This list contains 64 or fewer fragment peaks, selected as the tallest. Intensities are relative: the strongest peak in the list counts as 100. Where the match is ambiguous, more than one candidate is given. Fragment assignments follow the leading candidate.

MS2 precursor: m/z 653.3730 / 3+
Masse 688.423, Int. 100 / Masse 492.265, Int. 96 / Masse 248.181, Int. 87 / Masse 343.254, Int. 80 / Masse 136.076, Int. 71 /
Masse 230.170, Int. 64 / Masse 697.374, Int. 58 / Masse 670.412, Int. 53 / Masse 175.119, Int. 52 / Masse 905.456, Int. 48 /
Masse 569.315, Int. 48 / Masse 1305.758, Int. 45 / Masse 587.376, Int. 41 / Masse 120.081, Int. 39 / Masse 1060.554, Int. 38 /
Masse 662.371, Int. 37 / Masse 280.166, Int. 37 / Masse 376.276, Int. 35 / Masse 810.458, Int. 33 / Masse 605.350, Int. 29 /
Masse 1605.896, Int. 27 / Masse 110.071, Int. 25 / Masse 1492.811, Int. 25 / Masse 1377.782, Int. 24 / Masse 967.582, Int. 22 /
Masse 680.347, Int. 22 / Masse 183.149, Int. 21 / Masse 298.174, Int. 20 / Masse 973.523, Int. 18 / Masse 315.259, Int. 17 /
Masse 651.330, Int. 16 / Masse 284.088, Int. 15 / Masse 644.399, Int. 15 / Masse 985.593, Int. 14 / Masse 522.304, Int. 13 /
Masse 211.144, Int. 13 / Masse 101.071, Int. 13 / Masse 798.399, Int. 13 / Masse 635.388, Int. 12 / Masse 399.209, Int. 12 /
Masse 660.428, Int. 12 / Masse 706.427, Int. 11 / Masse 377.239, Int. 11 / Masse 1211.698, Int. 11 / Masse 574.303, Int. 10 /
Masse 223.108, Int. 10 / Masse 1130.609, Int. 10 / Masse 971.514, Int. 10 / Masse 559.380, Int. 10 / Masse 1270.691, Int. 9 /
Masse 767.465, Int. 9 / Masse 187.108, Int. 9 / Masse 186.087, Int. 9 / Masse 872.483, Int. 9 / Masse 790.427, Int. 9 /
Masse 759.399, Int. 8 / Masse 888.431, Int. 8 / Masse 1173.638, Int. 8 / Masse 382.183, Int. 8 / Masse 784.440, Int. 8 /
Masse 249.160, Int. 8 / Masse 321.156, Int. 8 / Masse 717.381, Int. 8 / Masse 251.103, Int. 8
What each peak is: y_1+ 175.119, y_3+ 399.209, y_5+ 569.315, y_6+ 697.374, y_7+ 810.458, y_8+ 973.523, y_9+ 1060.554, y_10+ 1173.638, y_11+ 1270.691, b_1+ 343.254, b_3+ 587.376, b_4+ 688.423, b_7+ 985.593, y_3-NH3+ 382.183, y_6-NH3+ 680.347, b_4-H2O+ 670.412, b_5-H2O+ 767.465, b_7-H2O+ 967.582, a_1+ 315.259, a_3+ 559.380, a_4+ 660.428, int(PL-CO) 183.149, int(QG) 186.087, int(PL) 211.144, int(SY-CO) 223.108, int(SY) 251.103, int(PLS-H2O) 280.166, int(PLS) 298.174, imm Q 101.071, imm H 110.071, imm F 120.081, imm Y 136.076, whole tag 230.170
Top hit: (+229.16)-LPFTPLSYIQGLSHR
Posterior probability: 0.99
Close rivals: none
Modified residues: a TMT 6/10/11-plex tag on the N-terminus
Calculated monoisotopic mass: 1957.0988 Da
Precursor mass error: -0.8 ppm
Explained intensity: 60%
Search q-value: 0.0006
Source protein: Calcium load-activated calcium channel (TMCO1, Q9UM00)
Protein positions: 168-182
Stretches of unproven order: P2-F3, G11-L12, S13-H14

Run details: The biological material was derived from Homo sapiens. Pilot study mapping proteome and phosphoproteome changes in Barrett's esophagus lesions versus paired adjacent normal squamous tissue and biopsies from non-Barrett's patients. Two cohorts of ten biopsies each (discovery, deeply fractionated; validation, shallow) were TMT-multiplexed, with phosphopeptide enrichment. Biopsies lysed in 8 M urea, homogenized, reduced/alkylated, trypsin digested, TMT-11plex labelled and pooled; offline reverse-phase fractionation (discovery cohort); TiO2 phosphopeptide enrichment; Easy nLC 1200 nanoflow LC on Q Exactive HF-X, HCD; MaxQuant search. Experimental condition: material: esophageal biopsy; multiplexed: Barrett's esophagus, paired adjacent normal and non-Barrett's control biopsies. Enzyme: trypsin. Instrument = Q Exactive HF-X. These are deconvoluted peaks, so an ion of higher charge, the precursor included, can appear at its 1+ m/z.